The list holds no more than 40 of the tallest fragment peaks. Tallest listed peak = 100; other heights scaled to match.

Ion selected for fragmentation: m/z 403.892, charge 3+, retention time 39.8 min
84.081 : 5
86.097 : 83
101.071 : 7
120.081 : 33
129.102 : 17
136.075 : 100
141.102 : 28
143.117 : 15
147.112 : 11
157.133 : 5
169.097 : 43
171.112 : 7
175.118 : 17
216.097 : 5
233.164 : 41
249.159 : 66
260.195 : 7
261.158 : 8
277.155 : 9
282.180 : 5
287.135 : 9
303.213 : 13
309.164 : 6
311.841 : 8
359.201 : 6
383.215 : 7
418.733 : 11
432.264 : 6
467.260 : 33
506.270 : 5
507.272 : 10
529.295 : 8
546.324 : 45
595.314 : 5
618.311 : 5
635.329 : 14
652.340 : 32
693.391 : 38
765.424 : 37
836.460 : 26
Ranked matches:
#1 YLPALGYEKR | confident, 99%
Molecular formula: C57H88N14O15
Share of listed intensity explained: 66%
Bond coverage: 7 of 9
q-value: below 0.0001
Residues the ladder does not order: Y1-L2, Y7-E8
Interpreted peaks: 84.081 (imm K-NH3); 86.097 (imm L/I); 136.075 (imm Y); 141.102 (int. PA-CO); 143.117 (int. LG-CO); 169.097 (int. PA); 171.112 (int. LG); 175.118 (y1); 249.159 (a2); 277.155 (b2); 282.180 (int. LPA); 303.213 (y2); 311.841 (y8+++); 383.215 (y6++); 418.733 (y7++); 467.260 (y8++); 595.314 (y4); 652.340 (y5); 765.424 (y6); 836.460 (y7)

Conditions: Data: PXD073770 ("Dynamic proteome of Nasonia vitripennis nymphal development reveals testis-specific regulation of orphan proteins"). The sample material stems from Nasonia vitripennis. Proteins were digested with trypsin. Mass spectrometer used: Q Exactive HF.